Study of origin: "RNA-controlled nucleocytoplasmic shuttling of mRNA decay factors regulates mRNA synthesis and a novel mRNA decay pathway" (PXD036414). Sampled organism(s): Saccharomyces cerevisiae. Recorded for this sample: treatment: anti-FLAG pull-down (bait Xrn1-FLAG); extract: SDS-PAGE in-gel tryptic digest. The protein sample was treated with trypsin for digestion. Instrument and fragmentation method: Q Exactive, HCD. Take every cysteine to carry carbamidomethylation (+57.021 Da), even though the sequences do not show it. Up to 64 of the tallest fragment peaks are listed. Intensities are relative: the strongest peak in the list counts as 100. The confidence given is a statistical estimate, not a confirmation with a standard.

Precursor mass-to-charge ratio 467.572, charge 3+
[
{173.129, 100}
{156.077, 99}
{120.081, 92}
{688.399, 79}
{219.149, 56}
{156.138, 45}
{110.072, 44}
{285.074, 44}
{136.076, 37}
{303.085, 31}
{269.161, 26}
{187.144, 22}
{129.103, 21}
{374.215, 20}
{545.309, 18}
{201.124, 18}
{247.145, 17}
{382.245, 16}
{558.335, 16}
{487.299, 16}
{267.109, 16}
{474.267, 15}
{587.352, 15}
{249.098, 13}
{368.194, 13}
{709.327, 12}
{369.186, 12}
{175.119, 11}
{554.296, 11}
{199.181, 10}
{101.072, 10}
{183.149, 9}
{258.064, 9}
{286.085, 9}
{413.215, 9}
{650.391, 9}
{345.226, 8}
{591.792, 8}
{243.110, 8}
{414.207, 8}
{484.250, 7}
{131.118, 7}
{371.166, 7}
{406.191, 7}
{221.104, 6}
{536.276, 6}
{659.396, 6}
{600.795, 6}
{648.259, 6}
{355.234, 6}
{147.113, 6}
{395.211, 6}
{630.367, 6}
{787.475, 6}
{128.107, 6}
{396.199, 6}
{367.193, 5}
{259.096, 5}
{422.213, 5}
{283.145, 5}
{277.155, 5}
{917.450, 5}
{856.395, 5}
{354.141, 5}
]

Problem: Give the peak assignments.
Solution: 156.077 y1, 269.161 y2, 382.245 y3, 545.309 y4, 536.276 y8²⁺, 600.795 y9²⁺, 201.124 b2, 709.327 b6, 856.395 b7, 917.450 y7-NH3, 591.792 y9-H2O²⁺, 173.129 a2, 243.110 internal QN, 249.098 internal EH-H2O, 267.109 internal EH, 277.155 internal YL, 101.072 imm Q, 110.072 imm H, 120.081 imm F, 136.076 imm Y

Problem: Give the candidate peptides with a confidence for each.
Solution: SLEHQNFYLLH
Assignment confidence: firm

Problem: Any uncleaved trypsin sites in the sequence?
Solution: No missed sites.